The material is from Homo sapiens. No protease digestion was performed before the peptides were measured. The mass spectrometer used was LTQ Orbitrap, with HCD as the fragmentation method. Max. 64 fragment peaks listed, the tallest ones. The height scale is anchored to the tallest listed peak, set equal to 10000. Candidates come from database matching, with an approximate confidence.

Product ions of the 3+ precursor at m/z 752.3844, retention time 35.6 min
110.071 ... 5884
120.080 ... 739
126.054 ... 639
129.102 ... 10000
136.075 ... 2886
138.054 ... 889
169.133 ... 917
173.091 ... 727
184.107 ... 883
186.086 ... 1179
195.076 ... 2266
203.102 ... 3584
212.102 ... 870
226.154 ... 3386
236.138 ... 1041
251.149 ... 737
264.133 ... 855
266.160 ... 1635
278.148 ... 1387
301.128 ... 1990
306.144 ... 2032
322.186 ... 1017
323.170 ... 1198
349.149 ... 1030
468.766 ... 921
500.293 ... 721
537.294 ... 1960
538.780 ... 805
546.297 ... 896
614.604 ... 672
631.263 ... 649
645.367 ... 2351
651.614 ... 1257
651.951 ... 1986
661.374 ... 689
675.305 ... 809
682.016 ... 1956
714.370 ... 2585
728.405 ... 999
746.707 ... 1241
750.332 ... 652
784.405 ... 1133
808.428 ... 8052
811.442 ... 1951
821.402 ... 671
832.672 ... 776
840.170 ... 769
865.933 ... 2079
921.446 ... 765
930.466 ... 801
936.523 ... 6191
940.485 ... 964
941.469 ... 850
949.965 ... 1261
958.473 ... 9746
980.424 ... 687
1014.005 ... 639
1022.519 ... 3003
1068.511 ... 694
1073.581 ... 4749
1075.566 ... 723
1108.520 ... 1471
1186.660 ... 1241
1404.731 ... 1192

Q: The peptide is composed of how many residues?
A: 18 amino acid residues.

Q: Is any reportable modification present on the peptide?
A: No reportable modification.

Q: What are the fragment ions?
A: {"546.297": "y4", "645.367": "y5 +V", "808.428": "y6 +Y", "936.523": "y7 +K", "468.766": "y7++", "1073.581": "y8 +H", "537.294": "y8++", "1186.660": "y9 +L", "1404.731": "y11 +SM", "784.405": "y12++ +Y", "865.933": "y13++ +Y", "958.473": "y15++ +GQ", "1022.519": "y16++ +K", "682.016": "y16+++", "714.370": "y17+++ +P", "212.102": "b2 +NP", "921.446": "y14-NH3++", "949.965": "y15-NH3++", "1014.005": "y16-NH3++", "195.076": "b2-NH3", "322.186": "b3-H2O", "323.170": "b3-NH3", "184.107": "a2", "746.707": "p-NH3+++", "186.086": "int. GQ", "226.154": "int. PK", "251.149": "int. LH", "266.160": "int. HK", "349.149": "int. GQY", "110.071": "immonium H", "136.075": "immonium Y"}

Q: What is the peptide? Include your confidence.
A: NPKGQYYSMLHKYVNRKE 99%